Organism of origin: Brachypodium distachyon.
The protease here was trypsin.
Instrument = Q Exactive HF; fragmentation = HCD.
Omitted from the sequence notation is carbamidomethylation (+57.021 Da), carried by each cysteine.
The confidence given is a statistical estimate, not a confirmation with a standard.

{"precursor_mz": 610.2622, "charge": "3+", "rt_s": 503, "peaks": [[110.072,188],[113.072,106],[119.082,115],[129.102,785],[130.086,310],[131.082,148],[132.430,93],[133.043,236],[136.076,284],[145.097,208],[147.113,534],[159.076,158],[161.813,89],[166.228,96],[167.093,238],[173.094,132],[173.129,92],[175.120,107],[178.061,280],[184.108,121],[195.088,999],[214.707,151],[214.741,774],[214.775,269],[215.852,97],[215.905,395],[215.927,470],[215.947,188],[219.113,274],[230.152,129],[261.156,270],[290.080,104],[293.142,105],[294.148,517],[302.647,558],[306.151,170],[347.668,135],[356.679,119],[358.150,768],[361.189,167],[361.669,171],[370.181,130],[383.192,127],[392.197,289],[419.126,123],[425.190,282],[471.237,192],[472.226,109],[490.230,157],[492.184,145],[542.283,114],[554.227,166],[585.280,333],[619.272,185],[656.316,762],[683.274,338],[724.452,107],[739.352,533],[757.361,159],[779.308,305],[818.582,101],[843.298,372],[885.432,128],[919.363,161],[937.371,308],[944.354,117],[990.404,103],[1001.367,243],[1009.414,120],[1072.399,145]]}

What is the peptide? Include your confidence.
GHYLNATAGTCEEMM(ox)K
Est. probability: 95%
Alternatives: GHYLNATAGTCEEM(ox)MK [5%]
Positional isomers that this scan does not fully resolve.

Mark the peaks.
147.11 y1, 294.15 y2, 425.19 y3, 554.23 y4, 683.27 y5, 843.30 y6, 944.35 y7, 1001.37 y8, 1072.40 y9, 195.09 b2, 358.15 b3, 471.24 b4, 585.28 b5, 293.14 b5(2+), 656.32 b6, 757.36 b7, 885.43 b9, 129.10 y1-H2O, 130.09 y1-NH3, 230.15 y2-CH4SO, 361.19 y3-CH4SO, 490.23 y4-CH4SO, 619.27 y5-CH4SO, 779.31 y6-CH4SO, 937.37 y8-CH4SO, 492.18 y8-H2O(2+), 739.35 b7-H2O, 370.18 b7-H2O(2+), 167.09 a2, 131.08 GT-CO internal, 145.10 AT-CO internal, 159.08 GT internal, 173.09 AT internal, 290.08 CE internal, 419.13 CEE internal, 110.07 Imm-H, 133.04 Imm-C(cam), 136.08 Imm-Y